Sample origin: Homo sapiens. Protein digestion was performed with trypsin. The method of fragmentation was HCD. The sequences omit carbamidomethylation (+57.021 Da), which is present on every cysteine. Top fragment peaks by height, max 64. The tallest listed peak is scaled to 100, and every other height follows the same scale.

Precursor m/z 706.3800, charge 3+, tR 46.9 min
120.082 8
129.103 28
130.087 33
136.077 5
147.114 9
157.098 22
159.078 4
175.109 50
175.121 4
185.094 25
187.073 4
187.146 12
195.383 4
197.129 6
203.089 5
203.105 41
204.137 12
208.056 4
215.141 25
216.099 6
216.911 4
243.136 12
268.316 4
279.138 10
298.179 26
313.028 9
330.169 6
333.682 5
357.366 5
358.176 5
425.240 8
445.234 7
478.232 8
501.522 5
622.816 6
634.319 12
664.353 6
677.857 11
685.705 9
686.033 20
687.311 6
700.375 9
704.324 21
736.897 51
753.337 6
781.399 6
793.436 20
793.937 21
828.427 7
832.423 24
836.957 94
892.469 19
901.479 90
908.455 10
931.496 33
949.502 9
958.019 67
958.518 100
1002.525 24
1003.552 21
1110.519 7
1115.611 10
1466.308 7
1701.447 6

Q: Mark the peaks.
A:
mz,ion
147.11,y1 +K
204.14,y2 +G
704.32,y6
832.42,y7 +K
931.50,y8 +V
736.90,y13^2
793.44,y14^2 +L
836.96,y15^2 +S
901.48,y16^2 +E
958.02,y17^2 +L
203.11,b2 +TT
445.23,b4 +LE
1002.53,b9
1115.61,b10 +L
129.10,y1-H2O
130.09,y1-NH3
677.86,y12-NH3^2
892.47,y16-H2O^2
949.50,y17-NH3^2
185.09,b2-H2O
298.18,b3-H2O
175.11,a2
700.38,prec-H2O^3
159.08,internal-EG-CO
187.07,internal-EG
187.15,internal-TL-CO
197.13,internal-TL-H2O
215.14,internal-TL
243.14,internal-LE
330.17,internal-LES
358.18,internal-TQQ
793.94,y14^2+i
958.52,y17^2+i

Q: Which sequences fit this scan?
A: TTLESLTQQLAVKQNEEGK 99%

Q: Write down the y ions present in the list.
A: y1, y2, y6, y7, y8, y13, y14, y15, y16 and y17.

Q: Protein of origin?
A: Transcription factor SOX-5 (SOX5, P35711), residues 499 to 517.